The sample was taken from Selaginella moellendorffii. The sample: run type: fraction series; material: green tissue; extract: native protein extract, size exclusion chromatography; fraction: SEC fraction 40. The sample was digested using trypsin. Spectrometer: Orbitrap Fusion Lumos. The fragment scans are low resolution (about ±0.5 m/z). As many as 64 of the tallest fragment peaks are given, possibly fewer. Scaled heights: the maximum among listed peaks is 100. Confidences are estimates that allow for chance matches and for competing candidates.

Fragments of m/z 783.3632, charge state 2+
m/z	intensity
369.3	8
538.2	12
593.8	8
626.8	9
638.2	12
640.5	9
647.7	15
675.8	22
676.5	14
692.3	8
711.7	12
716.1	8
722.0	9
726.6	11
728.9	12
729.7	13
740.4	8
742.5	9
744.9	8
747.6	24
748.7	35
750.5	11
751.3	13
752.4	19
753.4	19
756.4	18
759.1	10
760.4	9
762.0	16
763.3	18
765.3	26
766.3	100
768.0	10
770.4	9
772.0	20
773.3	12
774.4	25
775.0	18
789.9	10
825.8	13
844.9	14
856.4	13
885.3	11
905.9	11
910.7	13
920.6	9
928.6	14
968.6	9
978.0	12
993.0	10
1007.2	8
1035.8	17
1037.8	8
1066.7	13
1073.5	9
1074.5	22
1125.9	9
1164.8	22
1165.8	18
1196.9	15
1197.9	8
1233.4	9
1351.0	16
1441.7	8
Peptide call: NTWSSDTVTDLNGR
Estimated confidence: 0.90
Also possible: nothing close
Formula: C64H100N20O26 | Calculated monoisotopic mass: 1564.7118 Da | Precursor mass error: +0.1 ppm | Explained intensity: 10% | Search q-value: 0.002 | Precursor neutral mass: 1564.712 Da | Stretches of unproven order: S4-V8, T9-R14
Peak labels: y6 675.8; y11 1164.8; y12 1351.0; y13++ 726.6; y11 iso1 1165.8